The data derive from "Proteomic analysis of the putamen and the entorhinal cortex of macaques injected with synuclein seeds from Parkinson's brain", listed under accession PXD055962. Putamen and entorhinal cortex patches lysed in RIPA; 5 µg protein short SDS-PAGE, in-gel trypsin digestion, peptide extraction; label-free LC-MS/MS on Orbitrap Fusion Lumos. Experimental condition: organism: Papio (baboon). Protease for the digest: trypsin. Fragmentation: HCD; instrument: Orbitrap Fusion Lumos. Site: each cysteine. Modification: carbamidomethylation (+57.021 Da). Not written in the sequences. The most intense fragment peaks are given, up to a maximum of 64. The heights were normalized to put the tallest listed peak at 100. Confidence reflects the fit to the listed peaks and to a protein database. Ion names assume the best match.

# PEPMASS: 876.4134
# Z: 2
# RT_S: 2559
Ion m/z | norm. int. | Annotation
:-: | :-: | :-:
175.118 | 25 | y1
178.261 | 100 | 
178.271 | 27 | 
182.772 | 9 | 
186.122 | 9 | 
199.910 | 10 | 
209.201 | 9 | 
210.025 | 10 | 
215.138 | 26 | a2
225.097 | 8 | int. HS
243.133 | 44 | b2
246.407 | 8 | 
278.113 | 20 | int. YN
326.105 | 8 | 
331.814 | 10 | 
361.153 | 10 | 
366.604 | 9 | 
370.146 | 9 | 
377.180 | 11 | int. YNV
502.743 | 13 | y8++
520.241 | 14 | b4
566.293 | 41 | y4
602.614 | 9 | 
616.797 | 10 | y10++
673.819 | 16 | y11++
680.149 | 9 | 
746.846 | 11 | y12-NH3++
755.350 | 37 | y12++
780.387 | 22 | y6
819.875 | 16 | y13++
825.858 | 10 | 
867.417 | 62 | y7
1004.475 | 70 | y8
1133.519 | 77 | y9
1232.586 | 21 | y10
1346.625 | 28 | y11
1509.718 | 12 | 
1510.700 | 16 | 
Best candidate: IEYNVEHSVDYVER 0.99
Modifications: none; Monoisotopic mass: 1750.8162 Da; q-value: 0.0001; Protein match: Syntaxin-1B (STX1B, A0A096NHX1); Residues the ladder does not order: V9-D10, Y11-E13